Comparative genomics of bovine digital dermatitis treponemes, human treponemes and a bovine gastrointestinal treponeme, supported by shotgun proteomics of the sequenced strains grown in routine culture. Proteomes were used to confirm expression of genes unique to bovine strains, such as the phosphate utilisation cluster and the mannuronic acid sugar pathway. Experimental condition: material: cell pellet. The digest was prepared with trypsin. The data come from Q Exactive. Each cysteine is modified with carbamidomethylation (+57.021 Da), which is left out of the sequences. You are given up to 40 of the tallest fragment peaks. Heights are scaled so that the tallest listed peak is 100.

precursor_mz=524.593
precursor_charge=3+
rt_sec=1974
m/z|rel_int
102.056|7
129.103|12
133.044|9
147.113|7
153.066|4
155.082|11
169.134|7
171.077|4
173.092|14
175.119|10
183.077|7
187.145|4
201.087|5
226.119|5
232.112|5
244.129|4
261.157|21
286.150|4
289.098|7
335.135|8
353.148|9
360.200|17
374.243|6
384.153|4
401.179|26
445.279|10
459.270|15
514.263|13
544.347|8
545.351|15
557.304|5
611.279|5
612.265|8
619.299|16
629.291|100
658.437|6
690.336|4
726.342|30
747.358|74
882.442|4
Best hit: REDIDPVGACVGQR [very strong, 99%]
Mods: only the fixed ones; Explained intensity: 66%; Bond coverage: 11 of 13; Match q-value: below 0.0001; From protein: Transcription termination/antitermination protein NusA (nusA, A0A0B7GWF1); Residues: 240-253; Measured neutral mass: 1570.757 Da
Annotated peaks:
175.12	y1
360.20	y3
459.27	y4
619.30	y5
690.34	y6
747.36	y7
286.15	b2
401.18	b3
514.26	b4
629.29	b5
726.34	b6
882.44	b8
384.15	b3-NH3
611.28	b5-H2O
612.27	b5-NH3
289.10	internal-GAC
102.06	immonium E
133.04	immonium C(cam)